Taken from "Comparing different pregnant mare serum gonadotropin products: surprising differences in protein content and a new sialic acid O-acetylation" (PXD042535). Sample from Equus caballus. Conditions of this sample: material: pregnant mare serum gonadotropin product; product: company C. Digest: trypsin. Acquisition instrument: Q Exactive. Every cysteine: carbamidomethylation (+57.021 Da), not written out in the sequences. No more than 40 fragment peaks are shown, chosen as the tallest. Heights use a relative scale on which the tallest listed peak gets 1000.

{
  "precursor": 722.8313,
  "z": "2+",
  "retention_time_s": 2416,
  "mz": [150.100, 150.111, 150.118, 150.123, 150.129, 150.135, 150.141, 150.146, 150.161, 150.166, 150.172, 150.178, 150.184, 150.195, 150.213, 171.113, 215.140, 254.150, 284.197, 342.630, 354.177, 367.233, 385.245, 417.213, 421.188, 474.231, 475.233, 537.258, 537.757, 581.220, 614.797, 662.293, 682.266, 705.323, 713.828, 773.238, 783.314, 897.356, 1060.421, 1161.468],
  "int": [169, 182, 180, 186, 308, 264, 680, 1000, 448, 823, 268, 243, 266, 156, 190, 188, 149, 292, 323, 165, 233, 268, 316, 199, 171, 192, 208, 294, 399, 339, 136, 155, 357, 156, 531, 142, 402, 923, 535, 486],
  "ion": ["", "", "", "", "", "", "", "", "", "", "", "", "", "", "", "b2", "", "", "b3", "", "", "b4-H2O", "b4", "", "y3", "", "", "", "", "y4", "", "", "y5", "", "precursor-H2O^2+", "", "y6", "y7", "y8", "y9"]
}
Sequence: LGLTYNTTCCNK
ID confidence: 0.99
PTMs: only the fixed ones | Error: -0.4 ppm | Matched intensity: 37% | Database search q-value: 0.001 | Source protein: Lymphocyte antigen 6 family member G6C (LY6G6C, A0A9L0QYB5) | Protein positions: 132-143 | Organism: Equus caballus | Neutral mass: 1443.648 Da | Order taken from the database: L1-G2, C10-K12